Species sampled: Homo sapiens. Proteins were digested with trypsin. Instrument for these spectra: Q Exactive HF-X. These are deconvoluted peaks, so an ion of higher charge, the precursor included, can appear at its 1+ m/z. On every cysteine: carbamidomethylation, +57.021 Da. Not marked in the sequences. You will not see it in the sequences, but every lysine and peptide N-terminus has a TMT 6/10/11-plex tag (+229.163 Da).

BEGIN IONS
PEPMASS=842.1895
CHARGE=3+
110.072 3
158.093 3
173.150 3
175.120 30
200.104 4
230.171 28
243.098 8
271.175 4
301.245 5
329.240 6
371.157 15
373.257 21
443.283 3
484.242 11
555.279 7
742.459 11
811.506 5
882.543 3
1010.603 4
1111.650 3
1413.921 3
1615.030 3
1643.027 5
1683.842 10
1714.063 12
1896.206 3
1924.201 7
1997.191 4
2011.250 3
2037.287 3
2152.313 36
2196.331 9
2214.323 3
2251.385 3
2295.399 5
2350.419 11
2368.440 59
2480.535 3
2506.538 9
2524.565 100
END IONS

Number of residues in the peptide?
Its length is 18 residues.

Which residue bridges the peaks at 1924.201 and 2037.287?
The observed gap, 113.086, agrees with the residue mass of leucine or isoleucine (L/I), 113.084.

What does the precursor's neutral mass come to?
The value is 2523.547 Da, the product of (m/z − 1.00728) and 3.

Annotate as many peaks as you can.
158.09 [y1-NH3] | 175.12 [y1] | 200.10 [internal GAA] | 230.17 [whole tag] | 301.25 [a1] | 329.24 [b1] | 373.26 [y3] | 443.28 [b2] | 811.51 [y7] | 882.54 [y8] | 1010.60 [y10] | 1111.65 [y11] | 1413.92 [b7] | 1615.03 [a10] | 1643.03 [b10] | 1714.06 [b11] | 1896.21 [a13] | 1924.20 [b13] | 2011.25 [y15] | 2037.29 [b14] | 2152.31 [b15] | 2196.33 [y17] | 2251.39 [b16] | 2524.57 [p]

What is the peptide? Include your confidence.
VNAAKNKTGAAPIIDVVR
Est. probability: 99%

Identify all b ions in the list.
b1, b2, b7, b10, b11, b13, b14, b15 and b16.

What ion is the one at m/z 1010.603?
Assignment for m/z 1010.603: y10, i.e. the last 10 residues (GAAPIIDVVR), charge 1+.

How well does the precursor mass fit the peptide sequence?
Calc. m/z 842.1896, error -0.1 ppm.